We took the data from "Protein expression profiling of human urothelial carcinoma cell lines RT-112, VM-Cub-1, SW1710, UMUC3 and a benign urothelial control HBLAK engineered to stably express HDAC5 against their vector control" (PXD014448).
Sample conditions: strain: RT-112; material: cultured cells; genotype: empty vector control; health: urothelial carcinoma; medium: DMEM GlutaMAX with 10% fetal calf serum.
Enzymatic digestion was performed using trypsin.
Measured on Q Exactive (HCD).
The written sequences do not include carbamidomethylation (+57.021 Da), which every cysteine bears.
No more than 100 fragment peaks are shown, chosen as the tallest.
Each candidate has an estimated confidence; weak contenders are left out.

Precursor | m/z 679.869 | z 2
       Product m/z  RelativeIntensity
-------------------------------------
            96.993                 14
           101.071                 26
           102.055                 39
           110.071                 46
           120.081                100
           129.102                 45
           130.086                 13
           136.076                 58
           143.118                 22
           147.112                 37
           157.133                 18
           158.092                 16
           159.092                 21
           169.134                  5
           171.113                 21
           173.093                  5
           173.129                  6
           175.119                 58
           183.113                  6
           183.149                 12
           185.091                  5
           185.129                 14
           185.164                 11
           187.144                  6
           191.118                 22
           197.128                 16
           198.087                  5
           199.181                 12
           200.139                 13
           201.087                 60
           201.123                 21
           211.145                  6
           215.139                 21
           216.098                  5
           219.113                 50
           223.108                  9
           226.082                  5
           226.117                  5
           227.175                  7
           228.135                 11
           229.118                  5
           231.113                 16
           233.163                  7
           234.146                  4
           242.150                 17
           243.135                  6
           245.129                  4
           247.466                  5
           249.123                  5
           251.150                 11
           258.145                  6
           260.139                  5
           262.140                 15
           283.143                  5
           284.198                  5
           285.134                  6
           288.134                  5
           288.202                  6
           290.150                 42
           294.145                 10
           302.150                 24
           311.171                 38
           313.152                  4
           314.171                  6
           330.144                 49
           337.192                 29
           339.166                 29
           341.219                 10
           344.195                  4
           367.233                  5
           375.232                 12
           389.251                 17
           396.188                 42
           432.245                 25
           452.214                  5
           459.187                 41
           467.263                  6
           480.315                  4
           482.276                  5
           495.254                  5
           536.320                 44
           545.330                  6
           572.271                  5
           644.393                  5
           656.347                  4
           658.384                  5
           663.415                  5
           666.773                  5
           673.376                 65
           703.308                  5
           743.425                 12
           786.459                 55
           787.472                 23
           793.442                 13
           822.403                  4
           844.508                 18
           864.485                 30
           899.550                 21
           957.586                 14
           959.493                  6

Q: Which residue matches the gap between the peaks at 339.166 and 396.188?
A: The observed gap, 57.022, agrees with the residue mass of glycine (G), 57.021.

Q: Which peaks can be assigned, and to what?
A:
- 120.081: Imm-F
- 129.102: y1-18
- 396.188: b4
- 311.171: a3
- 147.112: y1
- 864.485: y8
- 339.166: b3
- 101.071: Imm-Q
- 432.245: y4
- 262.140: y2
- 793.442: y7
- 130.086: y1-17
- 228.135: internal GVA
- 341.219: internal IGVA
- 467.263: a5
- 545.330: y5
- 495.254: b5
- 198.087: a2
- 284.198: internal IGL
- 482.276: y9^2
- 226.082: b2

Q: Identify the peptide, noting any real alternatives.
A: [Gln->pyro-Glu]-QNIGVATFIGLDK, 99%